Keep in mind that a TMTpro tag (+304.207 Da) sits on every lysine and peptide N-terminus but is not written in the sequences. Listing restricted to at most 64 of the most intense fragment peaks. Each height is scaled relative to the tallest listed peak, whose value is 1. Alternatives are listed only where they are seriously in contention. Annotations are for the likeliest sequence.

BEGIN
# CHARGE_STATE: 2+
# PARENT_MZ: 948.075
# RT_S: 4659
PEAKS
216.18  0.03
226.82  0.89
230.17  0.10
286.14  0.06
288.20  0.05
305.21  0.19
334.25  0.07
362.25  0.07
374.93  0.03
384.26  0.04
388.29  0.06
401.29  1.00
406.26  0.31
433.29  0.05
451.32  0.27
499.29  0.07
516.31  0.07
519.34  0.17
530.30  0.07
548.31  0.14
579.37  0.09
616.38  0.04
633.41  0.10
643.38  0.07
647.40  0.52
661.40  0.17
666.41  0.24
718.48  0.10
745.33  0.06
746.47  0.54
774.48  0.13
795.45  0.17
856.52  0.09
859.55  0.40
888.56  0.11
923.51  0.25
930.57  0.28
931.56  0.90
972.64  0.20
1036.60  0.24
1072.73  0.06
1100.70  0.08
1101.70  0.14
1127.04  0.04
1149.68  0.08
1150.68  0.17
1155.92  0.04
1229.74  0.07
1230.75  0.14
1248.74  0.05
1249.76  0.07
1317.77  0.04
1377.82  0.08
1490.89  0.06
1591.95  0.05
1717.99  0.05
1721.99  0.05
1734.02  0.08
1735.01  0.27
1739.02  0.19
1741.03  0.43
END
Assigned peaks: 451.32 [y1], 579.37 [y2], 666.41 [y3], 795.45 [y4], 923.51 [y5], 1036.60 [y6], 1149.68 [y7], 1248.74 [y8], 406.26 [b1], 519.34 [b2], 647.40 [b3], 746.47 [b4], 859.55 [b5], 972.64 [b6], 1100.70 [b7], 1229.74 [b8], 1230.75 [y8-H2O], 718.48 [a4], 305.21 [whole tag]
Possible identities:
1. TLQVILQESQK - almost certain, 99%
Elemental formula: C72[13C]14H149N17[15N]4O25; Calculated mass: 1894.1385 Da; Cleavages seen: 10 of 10; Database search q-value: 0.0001; Protein match: Methyl-accepting chemotaxis protein (trg, Q6MJZ4); Organism: Bdellovibrio bacteriovorus; Measured neutral mass: 1894.135 Da; Residues whose order the peaks leave open: none

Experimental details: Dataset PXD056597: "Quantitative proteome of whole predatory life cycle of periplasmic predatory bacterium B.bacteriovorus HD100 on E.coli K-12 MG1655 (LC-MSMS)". Sample from Bdellovibrio bacteriovorus HD100. Experimental condition: strain: HD100 and K-12 MG1655; material: cell pellet; genotype: wild type; medium: Ca/HEPES buffer. Protein cleavage by trypsin. Instrument: Orbitrap Fusion Lumos.